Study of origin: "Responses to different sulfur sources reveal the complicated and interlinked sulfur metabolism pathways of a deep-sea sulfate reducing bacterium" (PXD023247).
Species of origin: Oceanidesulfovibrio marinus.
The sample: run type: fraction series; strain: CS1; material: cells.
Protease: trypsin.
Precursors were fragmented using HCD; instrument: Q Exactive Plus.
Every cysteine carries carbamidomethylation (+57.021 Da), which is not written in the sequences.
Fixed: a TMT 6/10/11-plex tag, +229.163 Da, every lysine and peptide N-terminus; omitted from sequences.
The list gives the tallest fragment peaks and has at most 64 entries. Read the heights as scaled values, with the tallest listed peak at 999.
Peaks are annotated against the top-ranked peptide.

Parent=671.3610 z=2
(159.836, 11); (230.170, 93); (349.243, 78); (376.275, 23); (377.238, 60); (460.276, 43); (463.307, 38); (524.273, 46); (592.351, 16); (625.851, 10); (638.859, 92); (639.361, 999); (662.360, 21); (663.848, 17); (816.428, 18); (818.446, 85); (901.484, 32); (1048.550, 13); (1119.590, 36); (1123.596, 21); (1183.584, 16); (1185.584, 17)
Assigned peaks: y(1) (376.275), y(2) (463.307), y(3) (592.351), y(5) (818.446), b(1) (377.238), b(2) (524.273), y(6)-CH4SO (901.484), b(2)-CH4SO (460.276), a(1) (349.243), parent-CH4SO(2+) (639.361), parent-H2O(2+) (662.360), cleaved tag (230.170)
Peptide candidates: {"FM(ox)PEESK": "confident"}
Modifications: oxidation on M2; Calculated mass: 1340.7052 Da; Matched intensity: 86%; Bonds covered: 5 of 6; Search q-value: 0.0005; Species: Oceanidesulfovibrio marinus; Observed mass: 1340.707 Da